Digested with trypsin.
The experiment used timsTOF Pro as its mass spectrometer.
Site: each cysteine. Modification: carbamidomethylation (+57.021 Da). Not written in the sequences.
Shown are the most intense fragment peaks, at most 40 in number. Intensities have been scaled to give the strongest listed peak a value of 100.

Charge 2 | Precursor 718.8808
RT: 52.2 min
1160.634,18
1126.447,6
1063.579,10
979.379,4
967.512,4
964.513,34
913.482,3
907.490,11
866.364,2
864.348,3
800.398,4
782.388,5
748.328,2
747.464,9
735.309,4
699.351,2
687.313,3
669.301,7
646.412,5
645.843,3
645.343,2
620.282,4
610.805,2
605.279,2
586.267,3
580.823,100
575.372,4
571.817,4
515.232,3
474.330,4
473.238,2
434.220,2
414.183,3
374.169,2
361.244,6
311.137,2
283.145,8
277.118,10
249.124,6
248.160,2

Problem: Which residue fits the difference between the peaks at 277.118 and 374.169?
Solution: For a gap of 97.051, the match is proline (P), with residue mass 97.053.

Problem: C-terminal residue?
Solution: K = lysine.

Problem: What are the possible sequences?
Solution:
1) FEPVGCTATILTK (confidence 0.99)

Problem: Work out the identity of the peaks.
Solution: 248.160 = y2, 361.244 = y3, 474.330 = y4, 575.372 = y5, 646.412 = y6, 747.464 = y7, 907.490 = y8, 964.513 = y9, 1063.579 = y10, 1160.634 = y11, 580.823 = y11(2+), 645.343 = y12(2+), 277.118 = b2, 374.169 = b3, 473.238 = b4, 571.817 = y11-H2O(2+), 249.124 = a2, 414.183 = int PVGC, 586.267 = int PVGCTA, 645.843 = y12(2+) 13C

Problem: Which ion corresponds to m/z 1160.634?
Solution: The signal at m/z 1160.634 is annotated y11: the last 11 residues (PVGCTATILTK), charge 1+.

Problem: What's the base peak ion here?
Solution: m/z 580.823 = y11(2+); the last 11 residues (PVGCTATILTK), charge 2+.

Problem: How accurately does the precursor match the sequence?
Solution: Computed m/z 718.8763, giving +6.2 ppm error.

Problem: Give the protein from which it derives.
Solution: inorganic diphosphatase (EDS130_LOCUS22276, A0A814XKH7, Adineta ricciae), residues 145 to 157 (not unique: other genes encoding it, 31).